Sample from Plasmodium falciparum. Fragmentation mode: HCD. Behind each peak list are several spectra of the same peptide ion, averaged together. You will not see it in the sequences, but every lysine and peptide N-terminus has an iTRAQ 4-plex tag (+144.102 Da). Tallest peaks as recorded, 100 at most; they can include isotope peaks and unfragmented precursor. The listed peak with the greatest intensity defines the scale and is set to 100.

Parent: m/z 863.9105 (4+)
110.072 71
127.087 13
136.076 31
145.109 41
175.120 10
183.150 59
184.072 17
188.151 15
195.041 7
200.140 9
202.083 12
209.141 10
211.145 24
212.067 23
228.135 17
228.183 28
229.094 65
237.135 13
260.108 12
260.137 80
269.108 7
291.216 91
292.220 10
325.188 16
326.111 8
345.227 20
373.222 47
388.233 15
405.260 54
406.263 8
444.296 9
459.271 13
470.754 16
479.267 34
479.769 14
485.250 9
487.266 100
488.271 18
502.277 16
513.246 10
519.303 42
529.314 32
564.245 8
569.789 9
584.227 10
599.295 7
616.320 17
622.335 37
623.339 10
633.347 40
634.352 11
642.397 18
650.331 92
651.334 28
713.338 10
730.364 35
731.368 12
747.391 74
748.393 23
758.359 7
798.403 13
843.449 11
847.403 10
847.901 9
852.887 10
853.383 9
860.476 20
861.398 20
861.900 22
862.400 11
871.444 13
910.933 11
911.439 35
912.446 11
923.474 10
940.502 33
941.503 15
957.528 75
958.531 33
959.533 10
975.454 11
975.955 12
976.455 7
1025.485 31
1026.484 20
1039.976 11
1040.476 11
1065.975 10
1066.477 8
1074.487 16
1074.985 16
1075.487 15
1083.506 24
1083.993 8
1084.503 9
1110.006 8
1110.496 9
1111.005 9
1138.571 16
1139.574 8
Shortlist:
1) DINYFNNINSNMHVEESAMQPLNNNNK (0.99)
PTMs: only the fixed ones | Molecular formula: C140[13C]6H226N42[15N]2O49S2 | Calculated monoisotopic mass: 3451.6129 Da | Intensity explained: 85% | Bond coverage: 18 of 26 | Residues whose order the peaks leave open: F5-N6, N9-H13, S17-Q20
Assignments: 291.216 (y1), 405.260 (y2), 519.303 (y3), 633.347 (y4), 747.391 (y5), 860.476 (y6), 957.528 (y7), 479.267 (y7 2+), 260.137 (b1), 373.222 (b2), 487.266 (b3), 650.331 (b4), 911.439 (b6), 1025.485 (b7), 1138.571 (b8), 861.398 (b13 2+), 910.933 (b14 2+), 975.454 (b15 2+), 1039.976 (b16 2+), 388.233 (y2-NH3), 502.277 (y3-NH3), 616.320 (y4-NH3), 730.364 (y5-NH3), 843.449 (y6-NH3), 940.502 (y7-NH3), 470.754 (y7-NH3 2+), 852.887 (b13-NH3 2+), 1074.487 (b17-H2O 2+), 1110.006 (b18-H2O 2+), 345.227 (a2), 459.271 (a3), 622.335 (a4), 183.150 (internal PL-CO), 184.072 (internal NS-H2O), 200.140 (internal IN-CO), 202.083 (internal NS), 209.141 (internal HV-CO), 211.145 (internal PL), 228.135 (internal IN), 229.094 (internal NN), 237.135 (internal HV), 260.108 (internal MQ), 269.108 (internal MH), 325.188 (internal PLN), 110.072 (H immonium), 136.076 (Y immonium), 145.109 (intact tag), 292.220 (y1 isotope), 406.263 (y2 isotope), 479.769 (y7 2+ isotope), 488.271 (b3 isotope), 623.339 (a4 isotope), 634.352 (y4 isotope), 651.334 (b4 isotope), 731.368 (y5-NH3 isotope), 748.393 (y5 isotope), 853.383 (b13-NH3 2+ isotope), 861.900 (b13 2+ isotope), 862.400 (b13 2+ 2nd isotope), 912.446 (b6 isotope), 941.503 (y7-NH3 isotope), 958.531 (y7 isotope), 959.533 (y7 2nd isotope), 975.955 (b15 2+ isotope), 976.455 (b15 2+ 2nd isotope), 1026.484 (b7 isotope), 1040.476 (b16 2+ isotope), 1074.985 (b17-H2O 2+ isotope), 1075.487 (b17-H2O 2+ 2nd isotope), 1110.496 (b18-H2O 2+ isotope), 1111.005 (b18-H2O 2+ 2nd isotope), 1139.574 (b8 isotope)